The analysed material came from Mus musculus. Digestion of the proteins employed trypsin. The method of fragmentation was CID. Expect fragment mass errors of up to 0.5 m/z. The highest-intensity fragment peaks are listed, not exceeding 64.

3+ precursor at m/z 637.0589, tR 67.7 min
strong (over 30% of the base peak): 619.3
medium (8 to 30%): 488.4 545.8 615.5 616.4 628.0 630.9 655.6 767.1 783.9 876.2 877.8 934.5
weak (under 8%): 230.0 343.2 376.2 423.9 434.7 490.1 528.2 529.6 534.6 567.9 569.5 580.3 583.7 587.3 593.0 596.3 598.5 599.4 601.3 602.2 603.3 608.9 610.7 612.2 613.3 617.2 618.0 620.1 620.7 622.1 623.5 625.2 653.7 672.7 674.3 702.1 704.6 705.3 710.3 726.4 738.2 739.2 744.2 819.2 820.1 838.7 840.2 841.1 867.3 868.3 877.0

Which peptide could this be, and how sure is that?
(tmt)-LFITDDELK(tmt)K(tmt) (0.99)

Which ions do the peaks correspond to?
b1 at 343.2 | y1 at 376.2 | y4²⁺ at 488.4 | y5²⁺ at 545.8 | b4 at 704.6 | y9²⁺ at 783.9 | b6 at 934.5

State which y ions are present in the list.
y1, y4, y5 and y9.

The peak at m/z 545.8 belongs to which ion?
The signal at m/z 545.8 corresponds to y5²⁺, namely the last 5 residues (DELKK), charge 2+.

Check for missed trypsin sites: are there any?
Count: 1. Location: after K9.